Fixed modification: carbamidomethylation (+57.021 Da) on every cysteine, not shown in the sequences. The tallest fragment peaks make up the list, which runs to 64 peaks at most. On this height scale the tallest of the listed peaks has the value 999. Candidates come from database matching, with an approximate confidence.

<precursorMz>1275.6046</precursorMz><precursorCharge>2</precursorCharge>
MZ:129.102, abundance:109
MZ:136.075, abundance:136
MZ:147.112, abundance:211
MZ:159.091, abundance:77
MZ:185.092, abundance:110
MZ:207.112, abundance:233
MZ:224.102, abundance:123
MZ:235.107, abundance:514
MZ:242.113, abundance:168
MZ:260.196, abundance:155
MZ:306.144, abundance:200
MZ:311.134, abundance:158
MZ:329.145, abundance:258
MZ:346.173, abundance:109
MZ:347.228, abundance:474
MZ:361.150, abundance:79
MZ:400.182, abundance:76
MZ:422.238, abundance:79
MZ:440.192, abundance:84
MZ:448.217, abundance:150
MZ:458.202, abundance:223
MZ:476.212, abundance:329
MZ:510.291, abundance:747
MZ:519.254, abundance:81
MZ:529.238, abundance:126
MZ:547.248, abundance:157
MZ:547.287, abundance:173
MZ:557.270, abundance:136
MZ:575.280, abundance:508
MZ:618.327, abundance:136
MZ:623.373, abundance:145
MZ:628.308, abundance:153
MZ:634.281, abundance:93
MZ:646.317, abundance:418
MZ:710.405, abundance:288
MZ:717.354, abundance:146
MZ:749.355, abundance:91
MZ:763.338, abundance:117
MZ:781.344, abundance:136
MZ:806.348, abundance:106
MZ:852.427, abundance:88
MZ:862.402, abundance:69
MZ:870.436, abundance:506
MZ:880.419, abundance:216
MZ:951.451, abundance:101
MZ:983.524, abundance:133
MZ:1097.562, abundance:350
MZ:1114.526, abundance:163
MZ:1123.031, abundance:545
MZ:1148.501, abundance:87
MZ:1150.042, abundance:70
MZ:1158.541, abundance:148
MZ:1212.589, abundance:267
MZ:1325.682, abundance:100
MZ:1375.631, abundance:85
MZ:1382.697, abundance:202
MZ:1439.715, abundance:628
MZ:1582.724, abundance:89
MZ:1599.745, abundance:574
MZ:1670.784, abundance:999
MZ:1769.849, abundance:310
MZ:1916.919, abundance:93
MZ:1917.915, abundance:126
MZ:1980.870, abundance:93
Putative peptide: AYAPSGSFVACGGLDNICSIYSLK
Reliability: 99%
Molecular formula: C112H172N28O36S2; Theoretical neutral mass: 2549.1930 Da; Precursor error: +0.6 ppm; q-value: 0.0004; Source protein: Guanine nucleotide-binding protein subunit beta-1 (LOC116297525, A0A6P8I946); Termini: one end was not made by the enzyme
Peak annotations: 1670.784 y15 | 510.291 y4 | 1439.715 y13 | 1599.745 y14 | 1123.031 y21(2+) | 235.107 b2 | 575.280 int PSGSFV | 870.436 y7 | 347.228 y3 | 1097.562 y9 | 476.212 int PSGSF | 1769.849 y16 | 710.405 y6 | 1212.589 y10 | 329.145 int PSGS | 207.112 a2 | 880.419 b9 | 147.112 y1 | 1382.697 y12 | 306.144 b3 | 242.113 int PSG | 1114.526 y21-NH3(2+) | 547.248 b6 | 260.196 y2 | 1158.541 y22(2+) | 623.373 y5 | 781.344 b8 | 136.075 Y immonium | 983.524 y8 | 529.238 b6-H2O | 1917.915 y17 M+1 | 224.102 int PSG-H2O | 763.338 b8-H2O | 185.092 int PS | 129.102 y1-H2O | 951.451 b10 | 1325.682 y11 | 634.281 b7 | 1916.919 y17 | 1582.724 y14-NH3 | 852.427 y7-H2O | 519.254 a6 | 361.150 int ICS | 400.182 int GLDN | 1150.042 y22-NH3(2+) | 862.402 b9-H2O

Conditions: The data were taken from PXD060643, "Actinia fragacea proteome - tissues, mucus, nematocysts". The sample was taken from Actinia fragacea. Experimental condition: material: nematocysts; extract: SDT buffer protein extract, trypsin digest. Cleaved with trypsin. Source instrument: Q Exactive HF.